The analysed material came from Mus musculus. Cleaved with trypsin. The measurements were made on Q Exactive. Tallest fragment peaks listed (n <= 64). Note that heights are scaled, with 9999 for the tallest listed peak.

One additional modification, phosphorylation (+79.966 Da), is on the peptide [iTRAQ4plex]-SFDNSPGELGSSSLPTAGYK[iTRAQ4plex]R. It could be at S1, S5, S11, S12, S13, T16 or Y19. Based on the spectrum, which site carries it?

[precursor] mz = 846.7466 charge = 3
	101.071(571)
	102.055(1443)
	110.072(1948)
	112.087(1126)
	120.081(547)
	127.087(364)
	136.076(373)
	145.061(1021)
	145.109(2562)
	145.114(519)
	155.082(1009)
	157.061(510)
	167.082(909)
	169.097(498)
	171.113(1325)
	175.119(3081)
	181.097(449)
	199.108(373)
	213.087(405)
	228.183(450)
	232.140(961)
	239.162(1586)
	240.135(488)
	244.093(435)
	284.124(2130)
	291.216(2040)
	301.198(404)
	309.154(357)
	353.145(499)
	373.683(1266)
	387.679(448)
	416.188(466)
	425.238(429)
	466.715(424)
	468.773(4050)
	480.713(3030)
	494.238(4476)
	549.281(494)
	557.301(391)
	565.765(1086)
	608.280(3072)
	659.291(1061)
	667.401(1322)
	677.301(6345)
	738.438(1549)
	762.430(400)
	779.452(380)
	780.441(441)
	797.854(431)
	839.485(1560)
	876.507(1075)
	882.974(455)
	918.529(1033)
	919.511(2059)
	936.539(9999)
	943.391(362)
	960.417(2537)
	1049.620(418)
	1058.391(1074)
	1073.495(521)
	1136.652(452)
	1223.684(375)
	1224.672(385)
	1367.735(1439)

Take b1 at 232.140, b3 at 494.238 and b4 at 608.280: this evidence fits S5 and not S1. What is seen for b8 at 1058.391 and y12 at 1367.735 fits S5 and does not fit S11. S5 accounts for b8 at 1058.391, y10 at 1223.684 and y12 at 1367.735, which S12 cannot do. The site is S5: [iTRAQ4plex]-SFDNS[Phospho]PGELGSSSLPTAGYK[iTRAQ4plex]R.

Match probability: 99%
Identified fragments: 102.06 = E immonium | 112.09 = R-NH3 immonium | 120.08 = F immonium | 127.09 = int PG-CO | 136.08 = Y immonium | 145.06 = int GS | 145.11 = cleaved tag | 155.08 = int PG | 171.11 = int LG | 175.12 = y1 | 181.10 = int PT-H2O | 199.11 = int PT | 232.14 = b1 | 284.12 = int PGE | 468.77 = y7++ | 494.24 = b3 | 608.28 = b4 | 667.40 = y4 | 677.30 = b5-H3PO4 | 738.44 = y5 | 762.43 = int PTAGYK[iTRAQ4plex] | 839.49 = y6 | 918.53 = y7-H2O | 919.51 = y7-NH3 | 936.54 = y7 | 960.42 = b8-H3PO4 | 1049.62 = y8 | 1058.39 = b8 | 1073.50 = b9-H3PO4 | 1136.65 = y9 | 1223.68 = y10 | 1367.74 = y12